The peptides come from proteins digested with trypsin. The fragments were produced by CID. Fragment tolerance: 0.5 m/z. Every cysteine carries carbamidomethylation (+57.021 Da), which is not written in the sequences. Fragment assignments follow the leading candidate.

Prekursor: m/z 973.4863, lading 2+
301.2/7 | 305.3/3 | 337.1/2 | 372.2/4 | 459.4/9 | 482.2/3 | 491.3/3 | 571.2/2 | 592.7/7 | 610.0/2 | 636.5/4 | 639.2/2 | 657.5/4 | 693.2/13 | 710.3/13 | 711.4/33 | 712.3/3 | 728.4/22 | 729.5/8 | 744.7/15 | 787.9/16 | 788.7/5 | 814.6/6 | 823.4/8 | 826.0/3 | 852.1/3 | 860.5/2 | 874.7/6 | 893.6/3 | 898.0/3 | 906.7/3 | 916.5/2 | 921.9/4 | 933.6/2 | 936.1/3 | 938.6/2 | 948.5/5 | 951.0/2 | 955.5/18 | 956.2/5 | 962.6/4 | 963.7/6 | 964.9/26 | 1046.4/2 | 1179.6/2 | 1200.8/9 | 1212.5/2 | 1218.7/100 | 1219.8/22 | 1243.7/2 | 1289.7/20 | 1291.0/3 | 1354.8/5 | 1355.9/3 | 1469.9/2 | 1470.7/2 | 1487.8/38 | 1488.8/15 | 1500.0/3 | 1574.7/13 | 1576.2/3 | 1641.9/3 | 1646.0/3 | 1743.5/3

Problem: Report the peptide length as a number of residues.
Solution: The peptide has 20 residues.

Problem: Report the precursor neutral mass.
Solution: The neutral mass is 1944.958 Da, from (m/z − 1.00728) × 2.

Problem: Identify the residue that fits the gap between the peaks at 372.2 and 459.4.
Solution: gap=87.2; residue=serine (S); residue mass=87.0

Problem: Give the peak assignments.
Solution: 301.2 is b2 | 305.3 is y3 | 372.2 is b3 | 459.4 is b4 | 491.3 is y5 | 610.0 is y13(2+) | 657.5 is b6 | 710.3 is b7-H2O | 711.4 is b7-NH3 | 712.3 is b7-NH3+i | 728.4 is b7 | 729.5 is b7+i | 744.7 is y16(2+) | 787.9 is y17(2+) | 906.7 is y9 | 916.5 is y19(2+) | 955.5 is a10 | 963.7 is y10 | 1200.8 is y13-H2O | 1218.7 is y13 | 1219.8 is y13+i | 1289.7 is y14 | 1354.8 is b14 | 1355.9 is b14+i | 1469.9 is y16-H2O | 1487.8 is y16 | 1488.8 is y16+i | 1574.7 is y17 | 1641.9 is b17 | 1646.0 is y18

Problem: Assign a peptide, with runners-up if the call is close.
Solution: NWASPTAPGTGNSITSVTGK [confident]